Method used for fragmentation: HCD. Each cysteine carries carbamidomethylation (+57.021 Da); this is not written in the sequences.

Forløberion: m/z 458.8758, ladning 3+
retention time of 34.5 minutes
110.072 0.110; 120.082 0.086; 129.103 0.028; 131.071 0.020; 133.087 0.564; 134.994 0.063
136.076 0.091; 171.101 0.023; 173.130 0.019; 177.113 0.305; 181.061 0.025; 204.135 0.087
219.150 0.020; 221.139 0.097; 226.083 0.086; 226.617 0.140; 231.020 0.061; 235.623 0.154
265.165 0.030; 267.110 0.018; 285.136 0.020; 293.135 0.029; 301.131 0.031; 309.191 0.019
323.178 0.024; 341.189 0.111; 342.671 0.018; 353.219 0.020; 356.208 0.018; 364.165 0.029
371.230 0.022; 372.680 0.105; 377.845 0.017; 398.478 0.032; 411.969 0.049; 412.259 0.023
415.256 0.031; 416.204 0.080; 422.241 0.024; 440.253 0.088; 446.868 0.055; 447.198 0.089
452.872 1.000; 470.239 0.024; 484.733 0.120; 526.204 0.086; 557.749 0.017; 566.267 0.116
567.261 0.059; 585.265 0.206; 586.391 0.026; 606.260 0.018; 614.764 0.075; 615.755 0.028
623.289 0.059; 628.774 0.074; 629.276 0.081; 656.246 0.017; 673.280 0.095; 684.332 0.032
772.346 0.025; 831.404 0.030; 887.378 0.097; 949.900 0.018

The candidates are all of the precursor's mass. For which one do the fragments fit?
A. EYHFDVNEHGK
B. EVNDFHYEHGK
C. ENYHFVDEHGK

Answer: C (ENYHFVDEHGK).

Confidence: 0.99
Peak labels:
- 204.135: y2
- 171.101: y3(2+)
- 470.239: y4
- 235.623: y4(2+)
- 585.265: y5
- 293.135: y5(2+)
- 684.332: y6
- 342.671: y6(2+)
- 831.404: y7
- 416.204: y7(2+)
- 484.733: y8(2+)
- 566.267: y9(2+)
- 377.845: y9(3+)
- 623.289: y10(2+)
- 614.764: b10(2+)
- 129.103: y1-18
- 226.617: y4-18(2+)
- 567.261: y5-18
- 557.749: y9-17(2+)
- 226.083: b2-18
- 526.204: b4-18
- 673.280: b5-18
- 772.346: b6-18
- 887.378: b7-18
- 452.872: p-18(3+)
- 267.110: int. EH
- 285.136: int. HF
- 301.131: int. YH
- 110.072: imm H
- 120.082: imm F
- 136.076: imm Y